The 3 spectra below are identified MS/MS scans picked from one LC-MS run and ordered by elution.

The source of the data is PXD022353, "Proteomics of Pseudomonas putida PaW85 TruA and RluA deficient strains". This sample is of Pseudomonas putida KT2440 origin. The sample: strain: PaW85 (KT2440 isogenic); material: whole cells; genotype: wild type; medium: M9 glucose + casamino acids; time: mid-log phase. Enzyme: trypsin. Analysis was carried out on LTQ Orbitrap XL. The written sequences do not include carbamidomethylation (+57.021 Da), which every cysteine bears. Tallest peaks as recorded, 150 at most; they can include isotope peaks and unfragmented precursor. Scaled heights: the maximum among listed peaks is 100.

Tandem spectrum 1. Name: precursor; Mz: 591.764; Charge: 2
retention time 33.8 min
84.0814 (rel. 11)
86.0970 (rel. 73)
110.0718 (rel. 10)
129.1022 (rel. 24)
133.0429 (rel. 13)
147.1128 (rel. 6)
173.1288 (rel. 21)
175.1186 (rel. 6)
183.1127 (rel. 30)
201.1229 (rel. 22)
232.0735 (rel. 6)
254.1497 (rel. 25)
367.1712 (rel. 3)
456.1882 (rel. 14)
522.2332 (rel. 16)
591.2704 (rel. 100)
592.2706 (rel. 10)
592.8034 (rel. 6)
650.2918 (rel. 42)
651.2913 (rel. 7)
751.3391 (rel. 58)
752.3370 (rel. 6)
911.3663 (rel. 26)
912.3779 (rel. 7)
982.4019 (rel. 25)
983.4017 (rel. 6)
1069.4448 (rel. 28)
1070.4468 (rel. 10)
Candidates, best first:
  ISACTGASGCAK [99%]
Cleavages seen: 7 of 11
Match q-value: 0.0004
Order not fixed by the main ion series: G6-A7, S8-A11
Assignments: 84.0814 [imm. K-NH3], 86.0970 [imm. L/I], 129.1022 [y_1-H2O], 133.0429 [imm. C(cam)], 147.1128 [y_1], 173.1288 [a_2], 183.1127 [b_2-H2O], 201.1229 [b_2], 232.0735 [int(AC)], 254.1497 [b_3-H2O], 367.1712 [y_8-H2O 2+], 456.1882 [y_9 2+], 522.2332 [y_5], 650.2918 [y_7], 651.2913 [y_7 13C], 751.3391 [y_8], 752.3370 [y_8 13C], 911.3663 [y_9], 982.4019 [y_10], 983.4017 [y_10 13C], 1069.4448 [y_11], 1070.4468 [y_11 13C]

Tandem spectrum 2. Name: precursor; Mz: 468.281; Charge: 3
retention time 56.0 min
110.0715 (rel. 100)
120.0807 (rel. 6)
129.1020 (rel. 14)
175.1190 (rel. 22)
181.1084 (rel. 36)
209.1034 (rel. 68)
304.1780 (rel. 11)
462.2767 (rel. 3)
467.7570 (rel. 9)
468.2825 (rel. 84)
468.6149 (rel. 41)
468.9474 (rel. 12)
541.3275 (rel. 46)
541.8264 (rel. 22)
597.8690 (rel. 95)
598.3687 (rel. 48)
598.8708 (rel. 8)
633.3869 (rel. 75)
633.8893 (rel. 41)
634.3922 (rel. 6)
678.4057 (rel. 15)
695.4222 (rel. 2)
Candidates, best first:
  HAISTVVPARPVR [90%]
Cleavages seen: 4 of 12
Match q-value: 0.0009
Order not fixed by the main ion series: S4-V12
Assignments: 110.0715 [imm. H], 175.1190 [y_1], 181.1084 [a_2], 209.1034 [b_2], 304.1780 [b_3-H2O], 462.2767 [p-H2O 3+], 468.2825 [p 3+], 468.6149 [p 3+ 13C], 468.9474 [p 3+ 13C2], 541.3275 [y_10 2+], 541.8264 [y_10 2+ 13C], 597.8690 [y_11 2+], 598.3687 [y_11 2+ 13C], 598.8708 [y_11 2+ 13C2], 633.3869 [y_12 2+], 633.8893 [y_12 2+ 13C], 634.3922 [y_12 2+ 13C2], 678.4057 [y_6-NH3]

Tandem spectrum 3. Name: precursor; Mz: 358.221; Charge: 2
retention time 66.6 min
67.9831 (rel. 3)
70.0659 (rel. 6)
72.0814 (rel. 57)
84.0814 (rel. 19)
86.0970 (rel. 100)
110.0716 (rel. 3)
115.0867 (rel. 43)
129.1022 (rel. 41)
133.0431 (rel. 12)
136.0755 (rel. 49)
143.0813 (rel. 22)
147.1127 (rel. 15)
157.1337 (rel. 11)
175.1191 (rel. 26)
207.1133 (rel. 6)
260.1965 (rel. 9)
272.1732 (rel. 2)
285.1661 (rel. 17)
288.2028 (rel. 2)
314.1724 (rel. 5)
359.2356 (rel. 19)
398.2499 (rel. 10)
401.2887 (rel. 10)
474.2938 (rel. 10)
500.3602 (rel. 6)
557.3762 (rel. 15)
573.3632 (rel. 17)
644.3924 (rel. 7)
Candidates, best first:
  AAVDVLK [99%]
Cleavages seen: 5 of 6
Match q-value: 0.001
Order not fixed by the main ion series: D4-V5
Assignments: 72.0814 [imm. V], 84.0814 [imm. K-NH3], 86.0970 [imm. L/I], 115.0867 [a_2], 129.1022 [y_1-H2O], 143.0813 [b_2], 147.1127 [y_1], 260.1965 [y_2], 314.1724 [int(VDV)], 474.2938 [y_4], 573.3632 [y_5], 644.3924 [y_6]